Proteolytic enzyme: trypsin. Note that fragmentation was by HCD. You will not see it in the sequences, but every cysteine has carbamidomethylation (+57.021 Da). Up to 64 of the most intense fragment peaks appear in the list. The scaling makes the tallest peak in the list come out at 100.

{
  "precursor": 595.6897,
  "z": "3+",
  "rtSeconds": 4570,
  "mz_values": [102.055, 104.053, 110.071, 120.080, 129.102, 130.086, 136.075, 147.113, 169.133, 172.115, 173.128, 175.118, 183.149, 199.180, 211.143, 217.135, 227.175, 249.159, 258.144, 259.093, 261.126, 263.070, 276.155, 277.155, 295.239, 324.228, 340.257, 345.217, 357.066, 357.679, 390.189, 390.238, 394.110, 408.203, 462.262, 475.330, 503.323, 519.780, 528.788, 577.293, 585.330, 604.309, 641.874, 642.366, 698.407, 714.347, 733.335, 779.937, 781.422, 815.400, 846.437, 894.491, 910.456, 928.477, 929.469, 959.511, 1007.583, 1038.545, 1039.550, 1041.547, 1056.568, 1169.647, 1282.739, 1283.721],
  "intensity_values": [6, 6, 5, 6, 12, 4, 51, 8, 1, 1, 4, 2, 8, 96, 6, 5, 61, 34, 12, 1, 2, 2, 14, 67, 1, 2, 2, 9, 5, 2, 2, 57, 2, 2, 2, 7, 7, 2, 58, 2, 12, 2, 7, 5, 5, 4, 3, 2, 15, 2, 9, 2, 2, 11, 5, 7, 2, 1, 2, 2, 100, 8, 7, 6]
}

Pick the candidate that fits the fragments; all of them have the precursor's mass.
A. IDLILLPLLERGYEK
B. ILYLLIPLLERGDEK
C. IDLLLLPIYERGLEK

B (ILYLLIPLLERGDEK). The b and y ions that match come to 2 for A, 17 for B and 2 for C.

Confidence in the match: 0.99
Fragment matches:
mz,ion
1056.568,y9
199.180,a2
277.155,internal LY
227.175,b2
528.788,y9²⁺
390.238,b3
136.075,Y immonium
249.159,internal LY-CO
276.155,y2
129.102,y1-H2O
585.330,y10²⁺
258.144,y2-H2O
846.437,y7
147.113,y1
183.149,internal IP-CO
1169.647,y10
503.323,b4
475.330,a4
1282.739,y11
641.874,y11²⁺
959.511,y8
102.055,E immonium
211.143,internal IP
698.407,y12²⁺
130.086,y1-NH3
733.335,y6
340.257,internal LLI
1039.550,y9-NH3
324.228,internal LIP
779.937,y13²⁺
604.309,y5
519.780,y9-H2O²⁺
1038.545,y9-H2O